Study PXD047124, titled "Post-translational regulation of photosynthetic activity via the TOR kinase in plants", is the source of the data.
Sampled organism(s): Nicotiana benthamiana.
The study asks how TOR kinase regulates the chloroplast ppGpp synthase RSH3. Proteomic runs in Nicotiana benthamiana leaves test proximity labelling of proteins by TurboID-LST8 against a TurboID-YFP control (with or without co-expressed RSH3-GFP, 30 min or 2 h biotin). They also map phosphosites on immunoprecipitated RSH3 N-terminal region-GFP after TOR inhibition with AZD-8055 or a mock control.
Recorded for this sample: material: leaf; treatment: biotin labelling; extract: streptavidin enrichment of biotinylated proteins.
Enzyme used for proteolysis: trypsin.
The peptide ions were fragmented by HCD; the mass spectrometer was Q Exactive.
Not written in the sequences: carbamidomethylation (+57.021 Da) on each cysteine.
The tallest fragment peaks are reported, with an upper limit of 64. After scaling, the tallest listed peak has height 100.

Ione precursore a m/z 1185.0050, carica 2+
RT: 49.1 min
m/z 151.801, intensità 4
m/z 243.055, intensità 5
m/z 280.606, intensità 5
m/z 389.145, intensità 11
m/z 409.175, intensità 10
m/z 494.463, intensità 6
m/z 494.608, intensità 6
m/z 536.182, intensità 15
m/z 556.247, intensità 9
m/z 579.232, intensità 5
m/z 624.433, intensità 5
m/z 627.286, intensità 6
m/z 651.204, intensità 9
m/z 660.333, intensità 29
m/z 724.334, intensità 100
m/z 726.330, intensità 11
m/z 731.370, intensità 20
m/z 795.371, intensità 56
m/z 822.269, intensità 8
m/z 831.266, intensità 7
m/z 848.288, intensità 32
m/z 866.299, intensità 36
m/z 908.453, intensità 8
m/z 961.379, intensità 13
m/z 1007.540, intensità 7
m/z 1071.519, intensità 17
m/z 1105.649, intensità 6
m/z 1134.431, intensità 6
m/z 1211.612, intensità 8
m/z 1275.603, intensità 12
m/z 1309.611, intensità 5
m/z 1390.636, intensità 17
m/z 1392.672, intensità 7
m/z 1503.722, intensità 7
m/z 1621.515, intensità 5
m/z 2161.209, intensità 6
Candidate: [Gln->pyro-Glu]-QYNM[Oxidation]DNTLDGFYIAPAFM[Oxidation]DK
Confidence: very strong
Alternatives: none in contention
Molecular formula: C106H149N23O35S2 | Theoretical neutral mass: 2368.0028 Da | Mass error: -3.1 ppm | Share of listed intensity explained: 80% | Cleavages seen: 13 of 19 | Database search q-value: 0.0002 | Source protein: Ribulose bisphosphate carboxylase/oxygenase activase, chloroplastic (LOC107798764, A0A1S4AKW3) | Location: 125-144 | Observed mass: 2367.995 Da
Peak annotations: y6 = 724.33; y7 = 795.37; b7 = 866.30; b7-H2O = 848.29; y6-CH4SO = 660.33; y7-CH4SO = 731.37; y12 = 1390.64; y9 = 1071.52; b4 = 536.18; b8-H2O = 961.38; y11 = 1275.60; b3 = 389.15; y3 = 409.18; y4 = 556.25; b5 = 651.20; y8 = 908.45; y11-CH4SO = 1211.61; y13 = 1503.72; y5 = 627.29